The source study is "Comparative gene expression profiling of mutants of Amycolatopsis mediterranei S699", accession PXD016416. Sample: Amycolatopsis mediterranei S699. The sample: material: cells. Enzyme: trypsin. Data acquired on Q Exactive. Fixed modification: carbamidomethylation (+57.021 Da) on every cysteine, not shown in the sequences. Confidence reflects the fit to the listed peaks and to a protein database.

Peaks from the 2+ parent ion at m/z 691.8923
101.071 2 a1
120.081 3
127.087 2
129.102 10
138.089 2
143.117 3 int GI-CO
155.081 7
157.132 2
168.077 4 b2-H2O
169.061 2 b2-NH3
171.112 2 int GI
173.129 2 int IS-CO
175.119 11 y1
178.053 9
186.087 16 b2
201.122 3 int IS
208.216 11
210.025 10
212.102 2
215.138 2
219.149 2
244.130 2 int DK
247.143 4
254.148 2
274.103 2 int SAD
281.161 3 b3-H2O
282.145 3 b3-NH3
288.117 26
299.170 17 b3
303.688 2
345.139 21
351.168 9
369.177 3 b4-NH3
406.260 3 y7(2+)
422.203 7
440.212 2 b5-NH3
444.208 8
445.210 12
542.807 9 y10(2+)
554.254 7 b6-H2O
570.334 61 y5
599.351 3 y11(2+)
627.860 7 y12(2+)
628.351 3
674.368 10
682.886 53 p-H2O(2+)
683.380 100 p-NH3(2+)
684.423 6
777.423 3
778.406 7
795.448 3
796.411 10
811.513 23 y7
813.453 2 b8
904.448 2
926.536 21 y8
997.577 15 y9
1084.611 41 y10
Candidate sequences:
#1 QGISADKLPQAVR (prob. 99%)
Modifications: none | Intensity explained: 68% | Backbone bonds with an ion: 8 of 12 | Species: Amycolatopsis mediterranei | Residues whose order the peaks leave open: K7-L8, P9-V12